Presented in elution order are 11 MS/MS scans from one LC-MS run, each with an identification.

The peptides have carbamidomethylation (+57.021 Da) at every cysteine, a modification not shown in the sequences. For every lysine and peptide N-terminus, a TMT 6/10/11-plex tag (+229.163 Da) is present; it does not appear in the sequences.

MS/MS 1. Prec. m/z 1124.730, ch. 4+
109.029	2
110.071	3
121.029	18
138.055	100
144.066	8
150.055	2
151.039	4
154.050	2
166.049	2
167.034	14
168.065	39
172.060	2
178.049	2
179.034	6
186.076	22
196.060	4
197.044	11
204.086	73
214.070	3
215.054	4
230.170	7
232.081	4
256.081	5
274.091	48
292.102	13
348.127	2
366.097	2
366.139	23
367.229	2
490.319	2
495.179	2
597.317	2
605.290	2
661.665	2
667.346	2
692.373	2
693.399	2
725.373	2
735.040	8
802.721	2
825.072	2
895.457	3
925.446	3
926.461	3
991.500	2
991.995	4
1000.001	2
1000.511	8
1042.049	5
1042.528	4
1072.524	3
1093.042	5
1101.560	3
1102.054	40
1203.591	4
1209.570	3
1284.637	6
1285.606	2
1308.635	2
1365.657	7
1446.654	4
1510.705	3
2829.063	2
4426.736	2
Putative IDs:
1) HTEQAEFHVSDN(HexNAc4Hex5NeuAc3)K (strong)
Ions assigned: 490.32 is y2; 692.37 is y4; 367.23 is b1; 597.32 is b3; 725.37 is b4; 925.45 is b6; 1072.52 is b7; 1209.57 is b8; 605.29 is b8(2+); 1308.64 is b9; 1510.71 is b11; 138.06 is ox HexNAc fragment; 144.07 is ox HexNAc fragment; 168.07 is ox HexNAc-2H2O; 186.08 is ox HexNAc-H2O; 204.09 is ox HexNAc; 274.09 is ox NeuAc-H2O; 292.10 is ox NeuAc; 366.14 is ox HexHexNAc; 667.35 is Y0(3+); 735.04 is Y1(3+); 802.72 is Y2(3+); 1000.51 is Y0(2+); 1102.05 is Y1(2+); 1203.59 is Y2(2+); 1284.64 is Y3(2+); 1365.66 is Y4(2+); 1446.65 is Y5(2+); 110.07 is Imm-H; 230.17 is cleaved tag

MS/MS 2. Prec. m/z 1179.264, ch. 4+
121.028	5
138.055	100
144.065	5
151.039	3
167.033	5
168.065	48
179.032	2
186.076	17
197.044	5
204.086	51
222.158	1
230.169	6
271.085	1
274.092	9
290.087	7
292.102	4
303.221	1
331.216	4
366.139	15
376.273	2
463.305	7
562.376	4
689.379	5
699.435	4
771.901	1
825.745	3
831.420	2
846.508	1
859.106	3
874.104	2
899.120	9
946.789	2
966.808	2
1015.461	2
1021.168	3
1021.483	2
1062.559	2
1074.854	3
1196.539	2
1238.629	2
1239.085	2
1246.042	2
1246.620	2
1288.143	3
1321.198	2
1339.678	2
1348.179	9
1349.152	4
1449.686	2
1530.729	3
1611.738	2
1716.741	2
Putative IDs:
1) TPFNPNHTYESEFHVSK carrying about 2222 Da of N-glycan of unsettled composition (strong)
Ions assigned: 376.27 is y1; 463.31 is y2; 562.38 is y3; 699.44 is y4; 846.51 is y5; 1062.56 is y7; 331.22 is b1; 689.38 is b4; 303.22 is a1; 138.06 is ox HexNAc fragment; 144.07 is ox HexNAc fragment; 168.07 is ox HexNAc-2H2O; 186.08 is ox HexNAc-H2O; 204.09 is ox HexNAc; 274.09 is ox NeuAc-H2O; 292.10 is ox NeuAc; 366.14 is ox HexHexNAc; 831.42 is Y0(3+); 899.12 is Y1(3+); 966.81 is Y2(3+); 1074.85 is Y4(3+); 1246.62 is Y0(2+); 1348.18 is Y1(2+); 1449.69 is Y2(2+); 1530.73 is Y3(2+); 1611.74 is Y4(2+); 230.17 is cleaved tag

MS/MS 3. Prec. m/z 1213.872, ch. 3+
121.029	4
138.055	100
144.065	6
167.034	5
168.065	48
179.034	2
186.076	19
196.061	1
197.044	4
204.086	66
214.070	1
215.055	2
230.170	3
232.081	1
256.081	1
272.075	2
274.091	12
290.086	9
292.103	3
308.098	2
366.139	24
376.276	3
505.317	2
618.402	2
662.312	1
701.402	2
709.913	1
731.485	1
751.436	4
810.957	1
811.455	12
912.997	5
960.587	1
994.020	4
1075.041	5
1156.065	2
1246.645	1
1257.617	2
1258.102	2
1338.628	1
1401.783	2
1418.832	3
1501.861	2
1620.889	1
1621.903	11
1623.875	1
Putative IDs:
1) N(HexNAc4Hex5NeuAc1NeuGc1)DTQILEK (strong)
Ions assigned: 376.28 is y1; 505.32 is y2; 618.40 is y3; 731.49 is y4; 960.59 is y6; 138.06 is ox HexNAc fragment; 144.07 is ox HexNAc fragment; 168.07 is ox HexNAc-2H2O; 186.08 is ox HexNAc-H2O; 204.09 is ox HexNAc; 274.09 is ox NeuAc-H2O; 290.09 is ox NeuGc-H2O; 292.10 is ox NeuAc; 308.10 is ox NeuGc; 366.14 is ox HexHexNAc; 709.91 is Y0(2+); 811.46 is Y1(2+); 913.00 is Y2(2+); 994.02 is Y3(2+); 1075.04 is Y4(2+); 1156.07 is Y5(2+); 1418.83 is Y0; 1621.90 is Y1; 230.17 is cleaved tag

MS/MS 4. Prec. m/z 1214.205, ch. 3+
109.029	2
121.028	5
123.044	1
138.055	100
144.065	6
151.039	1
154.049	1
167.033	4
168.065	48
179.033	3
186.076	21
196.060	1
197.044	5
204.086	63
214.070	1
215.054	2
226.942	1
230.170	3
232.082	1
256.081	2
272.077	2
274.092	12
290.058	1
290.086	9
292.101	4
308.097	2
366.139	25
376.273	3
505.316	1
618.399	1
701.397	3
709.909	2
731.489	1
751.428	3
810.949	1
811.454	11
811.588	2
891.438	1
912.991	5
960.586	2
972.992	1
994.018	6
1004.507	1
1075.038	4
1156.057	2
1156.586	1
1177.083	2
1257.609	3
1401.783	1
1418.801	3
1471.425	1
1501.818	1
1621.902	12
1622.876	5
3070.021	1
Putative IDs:
1) N(HexNAc4Hex5NeuAc1NeuGc1)DTQILEK with an M+1 precursor (strong)
Ions assigned: 376.27 is y1; 505.32 is y2; 618.40 is y3; 731.49 is y4; 960.59 is y6; 138.06 is ox HexNAc fragment; 144.07 is ox HexNAc fragment; 168.07 is ox HexNAc-2H2O; 186.08 is ox HexNAc-H2O; 204.09 is ox HexNAc; 274.09 is ox NeuAc-H2O; 290.09 is ox NeuGc-H2O; 292.10 is ox NeuAc; 308.10 is ox NeuGc; 366.14 is ox HexHexNAc; 709.91 is Y0(2+); 811.45 is Y1(2+); 912.99 is Y2(2+); 994.02 is Y3(2+); 1075.04 is Y4(2+); 1156.06 is Y5(2+); 1418.80 is Y0; 1621.90 is Y1; 230.17 is cleaved tag

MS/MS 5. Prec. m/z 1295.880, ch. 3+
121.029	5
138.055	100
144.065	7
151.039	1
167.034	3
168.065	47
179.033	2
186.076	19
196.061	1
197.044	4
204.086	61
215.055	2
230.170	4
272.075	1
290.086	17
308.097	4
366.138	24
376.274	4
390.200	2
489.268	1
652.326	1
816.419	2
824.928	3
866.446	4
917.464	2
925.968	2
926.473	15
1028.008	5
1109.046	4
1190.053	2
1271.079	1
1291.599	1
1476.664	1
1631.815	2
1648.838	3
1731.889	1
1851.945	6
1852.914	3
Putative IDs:
1) CVYN(HexNAc4Hex5NeuGc2)CSFIK (strong)
Ions assigned: 376.27 is y1; 390.20 is b1; 489.27 is b2; 652.33 is b3; 138.06 is ox HexNAc fragment; 144.07 is ox HexNAc fragment; 168.07 is ox HexNAc-2H2O; 186.08 is ox HexNAc-H2O; 204.09 is ox HexNAc; 290.09 is ox NeuGc-H2O; 308.10 is ox NeuGc; 366.14 is ox HexHexNAc; 824.93 is Y0(2+); 926.47 is Y1(2+); 1028.01 is Y2(2+); 1109.05 is Y3(2+); 1190.05 is Y4(2+); 1271.08 is Y5(2+); 1648.84 is Y0; 1851.95 is Y1; 230.17 is cleaved tag

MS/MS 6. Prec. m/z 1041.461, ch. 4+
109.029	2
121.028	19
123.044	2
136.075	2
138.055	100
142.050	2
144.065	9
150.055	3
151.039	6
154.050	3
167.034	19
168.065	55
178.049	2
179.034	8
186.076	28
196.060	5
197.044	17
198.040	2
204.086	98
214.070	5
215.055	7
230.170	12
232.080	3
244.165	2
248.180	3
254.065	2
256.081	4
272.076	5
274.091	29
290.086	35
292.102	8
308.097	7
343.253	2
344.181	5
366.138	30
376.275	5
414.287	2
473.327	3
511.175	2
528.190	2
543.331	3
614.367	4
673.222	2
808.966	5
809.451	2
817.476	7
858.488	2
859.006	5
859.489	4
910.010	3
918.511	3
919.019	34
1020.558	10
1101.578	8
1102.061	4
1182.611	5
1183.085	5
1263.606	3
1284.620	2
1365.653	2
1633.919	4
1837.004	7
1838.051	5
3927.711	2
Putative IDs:
1) LAEALTTSQN(HexNAc4Hex5NeuAc1NeuGc2)K with an M+1 precursor (strong)
Ions assigned: 376.28 is y1; 343.25 is b1; 414.29 is b2; 543.33 is b3; 614.37 is b4; 138.06 is ox HexNAc fragment; 144.07 is ox HexNAc fragment; 168.07 is ox HexNAc-2H2O; 186.08 is ox HexNAc-H2O; 204.09 is ox HexNAc; 274.09 is ox NeuAc-H2O; 290.09 is ox NeuGc-H2O; 292.10 is ox NeuAc; 308.10 is ox NeuGc; 366.14 is ox HexHexNAc; 528.19 is ox Hex2HexNAc; 817.48 is Y0(2+); 919.02 is Y1(2+); 1020.56 is Y2(2+); 1101.58 is Y3(2+); 1182.61 is Y4(2+); 1837.00 is Y1; 230.17 is cleaved tag

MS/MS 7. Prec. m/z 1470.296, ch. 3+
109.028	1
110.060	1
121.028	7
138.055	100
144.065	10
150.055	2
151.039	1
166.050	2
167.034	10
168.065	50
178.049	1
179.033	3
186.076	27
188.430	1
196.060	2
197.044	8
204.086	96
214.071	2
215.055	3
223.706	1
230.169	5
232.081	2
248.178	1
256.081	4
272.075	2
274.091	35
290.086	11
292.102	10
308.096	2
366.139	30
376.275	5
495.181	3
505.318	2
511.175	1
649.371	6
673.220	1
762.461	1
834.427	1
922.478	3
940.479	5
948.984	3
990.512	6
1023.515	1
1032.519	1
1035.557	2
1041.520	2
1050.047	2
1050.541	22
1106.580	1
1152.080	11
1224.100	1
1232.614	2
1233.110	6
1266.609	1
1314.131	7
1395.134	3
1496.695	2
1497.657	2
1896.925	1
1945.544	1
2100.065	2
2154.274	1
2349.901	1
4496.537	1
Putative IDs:
1) N(HexNAc4Hex5NeuAc2NeuGc1)SSLCALCIGSEK (strong)
Ions assigned: 376.28 is y1; 505.32 is y2; 649.37 is y4; 762.46 is y5; 922.48 is y6; 1035.56 is y7; 138.06 is ox HexNAc fragment; 144.07 is ox HexNAc fragment; 168.07 is ox HexNAc-2H2O; 186.08 is ox HexNAc-H2O; 204.09 is ox HexNAc; 274.09 is ox NeuAc-H2O; 290.09 is ox NeuGc-H2O; 292.10 is ox NeuAc; 308.10 is ox NeuGc; 366.14 is ox HexHexNAc; 948.98 is Y0(2+); 1050.54 is Y1(2+); 1152.08 is Y2(2+); 1233.11 is Y3(2+); 1314.13 is Y4(2+); 1395.13 is Y5(2+); 2100.07 is Y1; 230.17 is cleaved tag

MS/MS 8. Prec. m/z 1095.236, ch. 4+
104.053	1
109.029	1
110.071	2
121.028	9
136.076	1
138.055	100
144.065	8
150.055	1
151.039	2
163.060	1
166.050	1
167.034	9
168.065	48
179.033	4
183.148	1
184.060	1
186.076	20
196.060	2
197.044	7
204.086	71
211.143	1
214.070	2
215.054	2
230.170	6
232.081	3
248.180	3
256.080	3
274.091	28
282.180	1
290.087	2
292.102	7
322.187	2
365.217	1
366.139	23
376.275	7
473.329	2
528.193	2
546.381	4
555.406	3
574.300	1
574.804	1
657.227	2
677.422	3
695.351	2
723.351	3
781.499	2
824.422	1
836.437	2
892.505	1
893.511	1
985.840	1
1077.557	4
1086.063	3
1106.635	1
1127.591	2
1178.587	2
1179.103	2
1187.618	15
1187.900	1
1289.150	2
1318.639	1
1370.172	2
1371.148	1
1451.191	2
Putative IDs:
1) SNYELN(HexNAc4Hex5NeuAc2)DTLSQMGIK with an M+2 precursor (strong)
Ions assigned: 376.28 is y1; 546.38 is y3; 677.42 is y4; 892.51 is y6; 1106.64 is y8; 723.35 is b4; 836.44 is b5; 138.06 is ox HexNAc fragment; 144.07 is ox HexNAc fragment; 168.07 is ox HexNAc-2H2O; 186.08 is ox HexNAc-H2O; 204.09 is ox HexNAc; 274.09 is ox NeuAc-H2O; 292.10 is ox NeuAc; 366.14 is ox HexHexNAc; 528.19 is ox Hex2HexNAc; 657.23 is ox HexHexNAcNeuAc; 1086.06 is Y0(2+); 1187.62 is Y1(2+); 1289.15 is Y2(2+); 1370.17 is Y3(2+); 1451.19 is Y4(2+); 104.05 is Imm-M; 136.08 is Imm-Y; 230.17 is cleaved tag; 893.51 is y6+i

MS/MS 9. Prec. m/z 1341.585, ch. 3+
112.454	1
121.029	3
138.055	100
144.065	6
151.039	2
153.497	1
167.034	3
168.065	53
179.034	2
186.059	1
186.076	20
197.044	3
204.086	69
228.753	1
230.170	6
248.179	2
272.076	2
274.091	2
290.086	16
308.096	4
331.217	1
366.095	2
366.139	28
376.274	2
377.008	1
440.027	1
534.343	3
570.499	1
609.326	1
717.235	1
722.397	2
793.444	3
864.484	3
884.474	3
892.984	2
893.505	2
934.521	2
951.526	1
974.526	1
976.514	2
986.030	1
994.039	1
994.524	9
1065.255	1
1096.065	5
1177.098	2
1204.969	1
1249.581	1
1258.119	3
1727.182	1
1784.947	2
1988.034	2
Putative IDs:
1) TFMLAASWN(HexNAc4Hex5NeuGc2)GTK with an M+1 precursor (strong)
Ions assigned: 376.27 is y1; 534.34 is y3; 331.22 is b1; 609.33 is b3; 793.44 is b5; 864.48 is b6; 974.53 is y7-H2O; 138.06 is ox HexNAc fragment; 144.07 is ox HexNAc fragment; 168.07 is ox HexNAc-2H2O; 186.08 is ox HexNAc-H2O; 204.09 is ox HexNAc; 290.09 is ox NeuGc-H2O; 308.10 is ox NeuGc; 366.14 is ox HexHexNAc; 892.98 is Y0(2+); 994.52 is Y1(2+); 1096.07 is Y2(2+); 1177.10 is Y3(2+); 1258.12 is Y4(2+); 1988.03 is Y1; 230.17 is cleaved tag

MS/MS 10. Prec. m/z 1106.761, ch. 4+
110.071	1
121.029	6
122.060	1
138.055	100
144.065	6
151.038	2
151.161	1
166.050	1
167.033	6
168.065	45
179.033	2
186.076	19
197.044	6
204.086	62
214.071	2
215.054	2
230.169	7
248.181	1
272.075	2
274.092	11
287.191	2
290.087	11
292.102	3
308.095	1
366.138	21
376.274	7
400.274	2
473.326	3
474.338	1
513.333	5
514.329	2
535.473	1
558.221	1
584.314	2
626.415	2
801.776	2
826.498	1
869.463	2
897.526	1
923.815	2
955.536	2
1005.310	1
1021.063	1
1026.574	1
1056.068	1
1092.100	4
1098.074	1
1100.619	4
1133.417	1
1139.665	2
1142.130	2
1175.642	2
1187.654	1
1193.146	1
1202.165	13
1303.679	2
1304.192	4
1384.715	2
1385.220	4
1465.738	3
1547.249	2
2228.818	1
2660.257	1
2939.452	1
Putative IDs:
1) GLGFNLTELAEAEIHK with an N-glycan of about 2223 Da, composition not settled, taking the precursor as the M+1 isotope peak (strong)
Ions assigned: 376.27 is y1; 513.33 is y2; 626.42 is y3; 826.50 is y5; 955.54 is y6; 1026.57 is y7; 1139.67 is y8; 287.19 is b1; 400.27 is b2; 138.06 is ox HexNAc fragment; 144.07 is ox HexNAc fragment; 168.07 is ox HexNAc-2H2O; 186.08 is ox HexNAc-H2O; 204.09 is ox HexNAc; 366.14 is ox HexHexNAc; 801.78 is Y1(3+); 869.46 is Y2(3+); 1100.62 is Y0(2+); 1202.17 is Y1(2+); 1384.72 is Y3(2+); 1465.74 is Y4(2+); 110.07 is Imm-H; 230.17 is cleaved tag; 1385.22 is Y3(2+)+i

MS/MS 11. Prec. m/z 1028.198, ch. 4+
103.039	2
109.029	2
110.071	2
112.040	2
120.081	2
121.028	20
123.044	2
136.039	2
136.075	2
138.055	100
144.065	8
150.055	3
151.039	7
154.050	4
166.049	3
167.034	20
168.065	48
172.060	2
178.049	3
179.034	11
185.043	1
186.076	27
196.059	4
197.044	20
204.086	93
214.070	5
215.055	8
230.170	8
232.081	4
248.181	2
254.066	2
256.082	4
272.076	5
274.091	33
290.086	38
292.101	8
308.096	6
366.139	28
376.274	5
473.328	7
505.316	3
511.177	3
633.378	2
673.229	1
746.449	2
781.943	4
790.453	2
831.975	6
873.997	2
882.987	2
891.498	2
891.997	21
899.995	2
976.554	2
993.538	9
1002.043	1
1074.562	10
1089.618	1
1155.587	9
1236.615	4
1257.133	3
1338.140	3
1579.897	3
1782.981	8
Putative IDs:
1) FN(HexNAc4Hex5NeuAc1NeuGc2)LTEIQEK with an M+2 precursor (strong)
Ions assigned: 376.27 is y1; 505.32 is y2; 633.38 is y3; 746.45 is y4; 976.55 is y6; 1089.62 is y7; 138.06 is ox HexNAc fragment; 144.07 is ox HexNAc fragment; 168.07 is ox HexNAc-2H2O; 186.08 is ox HexNAc-H2O; 204.09 is ox HexNAc; 274.09 is ox NeuAc-H2O; 290.09 is ox NeuGc-H2O; 292.10 is ox NeuAc; 308.10 is ox NeuGc; 366.14 is ox HexHexNAc; 790.45 is Y0(2+); 892.00 is Y1(2+); 993.54 is Y2(2+); 1074.56 is Y3(2+); 1155.59 is Y4(2+); 1236.62 is Y5(2+); 1579.90 is Y0; 1782.98 is Y1; 120.08 is Imm-F; 230.17 is cleaved tag

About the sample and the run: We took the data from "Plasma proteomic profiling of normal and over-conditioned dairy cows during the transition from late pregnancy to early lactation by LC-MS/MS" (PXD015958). Sample organism: Bos taurus. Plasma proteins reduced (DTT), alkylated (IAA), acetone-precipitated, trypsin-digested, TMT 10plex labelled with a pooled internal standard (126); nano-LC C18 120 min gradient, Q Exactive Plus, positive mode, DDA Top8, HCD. Sample details: strain: Holstein; material: blood plasma. The digesting enzyme was trypsin. The instrument in this experiment was Q Exactive Plus.